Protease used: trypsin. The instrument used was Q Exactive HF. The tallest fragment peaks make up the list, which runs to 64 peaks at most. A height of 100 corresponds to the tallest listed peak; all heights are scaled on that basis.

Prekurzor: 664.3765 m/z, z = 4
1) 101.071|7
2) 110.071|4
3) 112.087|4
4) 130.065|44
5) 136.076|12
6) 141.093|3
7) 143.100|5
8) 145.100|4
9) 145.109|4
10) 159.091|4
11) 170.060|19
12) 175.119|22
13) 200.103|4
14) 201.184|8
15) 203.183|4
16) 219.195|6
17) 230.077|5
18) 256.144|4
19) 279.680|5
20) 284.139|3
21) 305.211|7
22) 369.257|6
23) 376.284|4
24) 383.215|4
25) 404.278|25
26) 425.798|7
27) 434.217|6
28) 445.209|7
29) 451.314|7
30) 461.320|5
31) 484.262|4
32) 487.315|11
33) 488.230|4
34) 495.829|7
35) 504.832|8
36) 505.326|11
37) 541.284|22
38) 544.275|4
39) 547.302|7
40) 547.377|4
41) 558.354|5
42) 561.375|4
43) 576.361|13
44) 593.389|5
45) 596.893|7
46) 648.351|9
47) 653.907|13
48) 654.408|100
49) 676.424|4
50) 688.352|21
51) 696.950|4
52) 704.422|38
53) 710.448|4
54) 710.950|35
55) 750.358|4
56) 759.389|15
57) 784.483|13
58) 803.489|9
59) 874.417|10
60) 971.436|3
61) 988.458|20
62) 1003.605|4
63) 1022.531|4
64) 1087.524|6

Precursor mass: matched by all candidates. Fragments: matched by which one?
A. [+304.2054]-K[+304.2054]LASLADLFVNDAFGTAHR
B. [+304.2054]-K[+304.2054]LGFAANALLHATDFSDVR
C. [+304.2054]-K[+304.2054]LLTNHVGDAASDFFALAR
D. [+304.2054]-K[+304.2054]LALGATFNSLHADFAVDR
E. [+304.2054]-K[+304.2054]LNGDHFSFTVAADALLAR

Candidate A. b and y ions matched to peaks: 19 for A, 3 for B, 3 for C, 4 for D and 3 for E.

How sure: confident
Ions assigned:
- Imm-H, 110.071
- Imm-R-NH3, 112.087
- y1, 175.119
- internal-ND, 230.077
- cleaved tag, 305.211
- b1(2+), 369.257
- y3, 383.215
- b2(2+), 425.798
- y16(4+), 434.217
- b3(2+), 461.320
- y4, 484.262
- b4-H2O(2+), 495.829
- b4(2+), 504.832
- y5, 541.284
- y10(2+), 544.275
- b5(2+), 561.375
- b6(2+), 596.893
- b7(2+), 654.408
- y6, 688.352
- b8(2+), 710.950
- y7, 759.389
- b9(2+), 784.483
- y8, 874.417
- y9-NH3, 971.436
- y9, 988.458
- y10, 1087.524